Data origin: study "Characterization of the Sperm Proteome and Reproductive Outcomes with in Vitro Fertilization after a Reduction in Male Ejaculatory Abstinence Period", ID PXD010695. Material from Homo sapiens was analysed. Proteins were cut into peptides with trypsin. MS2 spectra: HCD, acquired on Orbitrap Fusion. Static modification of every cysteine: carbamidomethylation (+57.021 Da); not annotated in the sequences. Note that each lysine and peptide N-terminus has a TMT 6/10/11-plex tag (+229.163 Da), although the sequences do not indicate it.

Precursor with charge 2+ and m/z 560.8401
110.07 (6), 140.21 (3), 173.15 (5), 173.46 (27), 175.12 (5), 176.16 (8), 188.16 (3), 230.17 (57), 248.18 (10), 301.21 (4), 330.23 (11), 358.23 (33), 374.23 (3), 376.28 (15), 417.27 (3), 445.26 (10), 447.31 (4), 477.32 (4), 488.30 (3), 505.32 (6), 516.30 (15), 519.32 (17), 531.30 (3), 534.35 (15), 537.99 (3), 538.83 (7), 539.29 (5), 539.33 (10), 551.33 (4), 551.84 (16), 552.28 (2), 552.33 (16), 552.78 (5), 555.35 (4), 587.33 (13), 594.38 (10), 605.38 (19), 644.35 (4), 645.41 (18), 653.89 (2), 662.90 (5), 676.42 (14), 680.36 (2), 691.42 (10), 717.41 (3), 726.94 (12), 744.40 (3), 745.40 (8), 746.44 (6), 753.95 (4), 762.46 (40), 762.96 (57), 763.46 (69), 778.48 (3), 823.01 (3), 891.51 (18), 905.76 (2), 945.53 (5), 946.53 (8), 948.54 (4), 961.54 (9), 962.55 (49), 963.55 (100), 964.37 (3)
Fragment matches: 376.28 y1+ +K; 477.32 y2+ +T; 534.35 y3+ +G; 605.38 y4+ +A; 676.42 y5+ +A; 763.46 y6+ +S; 358.23 b1+ +Q; 445.26 b2+ +S; 516.30 b3+ +A; 587.33 b4+ +A; 644.35 b5+ +G; 745.40 b6+ +T; 330.23 a1+; 417.27 a2+; 488.30 a3+; 717.41 a6+; 551.84 precursor-H2O++; 552.33 precursor-NH3++; 230.17 whole tag
ID: QSAAGTK
Certainty: high, 99%
Other contenders: none
Chemical formula: C42[13C]8H87N11[15N]2O15
Theoretical neutral mass: 1119.6654 Da
Explained intensity: 39%
Cleavages seen: 6 of 6
Precursor neutral mass: 1119.666 Da
Order not shown by the fragments: none